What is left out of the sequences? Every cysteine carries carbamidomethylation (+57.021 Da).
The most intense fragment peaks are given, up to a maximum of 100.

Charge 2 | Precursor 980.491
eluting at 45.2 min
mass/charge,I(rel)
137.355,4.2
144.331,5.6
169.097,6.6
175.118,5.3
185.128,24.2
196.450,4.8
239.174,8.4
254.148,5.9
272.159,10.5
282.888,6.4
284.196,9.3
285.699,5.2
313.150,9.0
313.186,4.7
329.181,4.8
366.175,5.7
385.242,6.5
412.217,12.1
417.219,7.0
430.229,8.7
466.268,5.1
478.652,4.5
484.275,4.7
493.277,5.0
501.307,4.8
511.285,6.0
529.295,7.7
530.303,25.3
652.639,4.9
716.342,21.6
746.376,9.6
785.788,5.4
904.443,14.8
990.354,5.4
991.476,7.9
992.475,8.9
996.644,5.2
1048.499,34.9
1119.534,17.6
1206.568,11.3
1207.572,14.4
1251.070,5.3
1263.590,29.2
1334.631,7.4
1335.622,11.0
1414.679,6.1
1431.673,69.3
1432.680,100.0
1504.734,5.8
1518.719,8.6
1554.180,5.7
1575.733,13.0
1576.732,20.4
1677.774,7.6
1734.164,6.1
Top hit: LAVTGSPAGSAGSGTTDLNQR 99%
Mods: none | Elemental formula: C79H134N26O32 | Monoisotopic mass: 1958.9657 Da | Bond coverage: 16 of 20 | Protein: Glutaredoxin 3 (GLRX3, A0A671W679) | Organism: Sparus aurata | Observed mass: 1958.967 Da | Stretches of unproven order: L1-A2, G14-T15, T16-D17, N19-Q20
Fragment annotation:
ion	m/z
internal-PA	169.097
y1	175.118
b2	185.128
internal-AVT-18	254.148
internal-AVT	272.159
b3	284.196
internal-GSPA	313.150
internal-AVTG	329.181
b4	385.242
y3	417.219
b6-18	511.285
b6	529.295
y4	530.303
y15^2+	716.342
y6	746.376
y8	904.443
y9	991.476
y9 iso1	992.475
y10	1048.499
y11	1119.534
y12	1206.568
y12 iso1	1207.572
y13	1263.590
y14	1334.631
y15	1431.673
y15 iso1	1432.680
y16	1518.719
y17	1575.733
y17 iso1	1576.732

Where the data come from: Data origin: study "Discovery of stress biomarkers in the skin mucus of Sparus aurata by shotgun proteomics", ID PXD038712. Biological source: Sparus aurata. Sample conditions: material: skin mucus; treatment: hypoxia. The protease here was trypsin. Recorded on Q Exactive.